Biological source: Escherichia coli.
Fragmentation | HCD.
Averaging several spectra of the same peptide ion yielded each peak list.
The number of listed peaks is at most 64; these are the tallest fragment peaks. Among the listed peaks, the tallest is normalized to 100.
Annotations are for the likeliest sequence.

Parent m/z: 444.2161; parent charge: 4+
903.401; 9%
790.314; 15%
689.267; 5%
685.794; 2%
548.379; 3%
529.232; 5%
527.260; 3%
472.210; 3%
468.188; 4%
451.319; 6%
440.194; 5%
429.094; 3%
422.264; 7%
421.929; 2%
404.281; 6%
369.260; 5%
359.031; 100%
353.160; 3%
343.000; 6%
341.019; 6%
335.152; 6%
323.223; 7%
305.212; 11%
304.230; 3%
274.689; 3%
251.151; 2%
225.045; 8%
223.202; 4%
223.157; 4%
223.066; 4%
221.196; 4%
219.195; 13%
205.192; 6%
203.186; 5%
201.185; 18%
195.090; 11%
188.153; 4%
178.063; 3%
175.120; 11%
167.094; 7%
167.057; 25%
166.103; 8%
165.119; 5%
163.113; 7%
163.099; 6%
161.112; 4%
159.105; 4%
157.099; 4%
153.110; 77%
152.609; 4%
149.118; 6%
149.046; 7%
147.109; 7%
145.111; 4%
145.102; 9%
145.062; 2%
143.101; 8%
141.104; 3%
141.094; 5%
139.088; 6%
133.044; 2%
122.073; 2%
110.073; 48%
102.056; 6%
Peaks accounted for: [(175.12, "y_1 +R"), (335.15, "y_2 +C[Carbamidomethyl]"), (472.21, "y_3 +H"), (529.23, "y_4 +G"), (689.27, "y_5 +C[Carbamidomethyl]"), (790.31, "y_6 +T"), (903.40, "y_7 +I"), (685.79, "y_12++"), (404.28, "b_1 +[iTRAQ8plex]-V"), (102.06, "E immonium"), (110.07, "H immonium"), (133.04, "C(cam) immonium"), (305.21, "intact tag")]
Best match: [iTRAQ8plex]-VSGEGHITC[Carbamidomethyl]GHC[Carbamidomethyl]R [near certain]
Modifications: an iTRAQ 8-plex tag on the N-terminus, carbamidomethylation on C9 and carbamidomethylation on C12
Cleavages seen: 8 of 12
Species: Escherichia coli
Order taken from the database: S2-H6